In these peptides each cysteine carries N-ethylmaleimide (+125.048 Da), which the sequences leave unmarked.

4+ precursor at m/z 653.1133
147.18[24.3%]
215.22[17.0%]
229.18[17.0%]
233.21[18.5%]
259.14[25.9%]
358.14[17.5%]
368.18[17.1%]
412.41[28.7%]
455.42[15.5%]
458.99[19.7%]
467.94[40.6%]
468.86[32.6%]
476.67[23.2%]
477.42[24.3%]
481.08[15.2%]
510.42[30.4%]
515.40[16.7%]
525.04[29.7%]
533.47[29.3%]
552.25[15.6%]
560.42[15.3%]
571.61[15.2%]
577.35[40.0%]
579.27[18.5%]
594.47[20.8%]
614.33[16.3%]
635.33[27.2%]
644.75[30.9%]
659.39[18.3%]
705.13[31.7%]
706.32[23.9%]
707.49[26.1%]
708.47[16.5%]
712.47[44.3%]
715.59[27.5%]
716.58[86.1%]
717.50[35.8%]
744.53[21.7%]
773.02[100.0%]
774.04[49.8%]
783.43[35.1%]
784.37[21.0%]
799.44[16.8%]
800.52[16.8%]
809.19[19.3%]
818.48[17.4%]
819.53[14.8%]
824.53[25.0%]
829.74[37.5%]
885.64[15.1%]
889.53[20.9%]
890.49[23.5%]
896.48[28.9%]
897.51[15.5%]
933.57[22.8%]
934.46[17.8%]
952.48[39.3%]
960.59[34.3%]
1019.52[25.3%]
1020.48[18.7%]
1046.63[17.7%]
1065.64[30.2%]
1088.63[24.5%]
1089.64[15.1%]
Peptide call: EK[Acetyl]RPEAAQLLEDVQAALKPFSVK [0.25] or [Acetyl]-EKRPEAAQLLEDVQAALKPFSVK [0.05]
The peaks do not settle the modification site.
Measured neutral mass: 2608.424 Da
Peak annotations for the leading candidate:
  147.18 y1
  577.35 y5
  818.48 y7
  889.53 y8
  960.59 y9
  1088.63 y10
  594.47 y11²⁺
  716.58 y13²⁺
  773.02 y14²⁺
  829.74 y15²⁺
  824.53 b7
  952.48 b8
  476.67 b8²⁺
  533.47 b9²⁺
  896.48 b16²⁺
  800.52 y7-H2O
  707.49 y13-H2O²⁺
  1065.64 b19²⁺ or b9
  1089.64 y10 iso1

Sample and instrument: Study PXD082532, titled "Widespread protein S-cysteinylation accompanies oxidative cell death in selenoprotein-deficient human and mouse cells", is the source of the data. Species listed for the study: Homo sapiens and Mus musculus. Sample details: extract: in-gel tryptic digest. Digestion of the proteins employed trypsin. Measured on Orbitrap Fusion Lumos (HCD). Fragment tolerance: 0.5 m/z.